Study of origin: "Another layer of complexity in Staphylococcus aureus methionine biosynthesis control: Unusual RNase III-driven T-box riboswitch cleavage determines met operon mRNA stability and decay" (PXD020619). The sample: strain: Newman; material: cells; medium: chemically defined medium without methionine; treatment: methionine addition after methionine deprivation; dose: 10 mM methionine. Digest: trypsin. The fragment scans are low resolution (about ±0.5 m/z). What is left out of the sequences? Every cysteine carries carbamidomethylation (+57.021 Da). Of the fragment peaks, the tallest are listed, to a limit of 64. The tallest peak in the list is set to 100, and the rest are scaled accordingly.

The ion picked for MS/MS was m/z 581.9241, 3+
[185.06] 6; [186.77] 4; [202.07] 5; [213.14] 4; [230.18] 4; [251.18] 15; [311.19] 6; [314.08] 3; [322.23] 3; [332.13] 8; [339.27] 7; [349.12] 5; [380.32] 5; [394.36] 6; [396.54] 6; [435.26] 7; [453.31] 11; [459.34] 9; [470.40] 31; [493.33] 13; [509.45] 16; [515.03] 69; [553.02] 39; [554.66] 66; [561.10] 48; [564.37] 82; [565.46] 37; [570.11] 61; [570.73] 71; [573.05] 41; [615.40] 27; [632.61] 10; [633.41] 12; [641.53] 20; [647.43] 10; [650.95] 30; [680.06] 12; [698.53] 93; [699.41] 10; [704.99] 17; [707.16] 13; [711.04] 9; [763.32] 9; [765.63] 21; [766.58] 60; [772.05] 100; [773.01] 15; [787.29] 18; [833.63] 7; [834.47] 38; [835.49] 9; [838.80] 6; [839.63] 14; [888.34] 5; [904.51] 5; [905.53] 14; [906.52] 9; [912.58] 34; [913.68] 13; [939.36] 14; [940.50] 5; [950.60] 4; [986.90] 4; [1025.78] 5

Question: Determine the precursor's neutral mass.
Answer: 1742.750 Da, obtained as 3 × (m/z − 1.00728).

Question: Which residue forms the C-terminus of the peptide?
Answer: Arginine, i.e. R.

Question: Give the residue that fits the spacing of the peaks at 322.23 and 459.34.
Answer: gap=137.11; residue=histidine (H); residue mass=137.06

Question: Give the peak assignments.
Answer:
- y2 +FR, 322.23
- y3 +H, 459.34
- y3²⁺, 230.18
- y5²⁺ +AF, 339.27
- y7 +M(ox)D, 939.36
- y7²⁺, 470.40
- y7³⁺, 314.08
- y10²⁺ +QTI, 641.53
- y11²⁺ +N, 698.53
- y12²⁺ +M(ox), 772.05
- y12³⁺, 515.03
- y13³⁺ +N, 553.02
- b2 +SN, 202.07
- b3 +M(ox), 349.12
- b10²⁺, 570.11
- b2-NH3, 185.06
- b3-NH3, 332.13
- b7-H2O, 787.29
- b7-H2O²⁺, 394.36
- a4, 435.26
- y7 M+1, 940.50

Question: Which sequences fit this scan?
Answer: {"SNM(ox)NQTIM(ox)DAFHFR": "99%"}

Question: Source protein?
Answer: Putative NAD(P)H nitroreductase SAV2523 (SAV2523, Q99RB2), residues 2 to 15.

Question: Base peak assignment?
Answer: The peak at m/z 772.05 is the ion y12²⁺, which here means the last 12 residues (MNQTIMDAFHFR), charge 2+.

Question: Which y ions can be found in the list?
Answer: y2, y3, y5, y7, y10, y11, y12 and y13.

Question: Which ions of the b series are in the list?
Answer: b2, b3 and b10.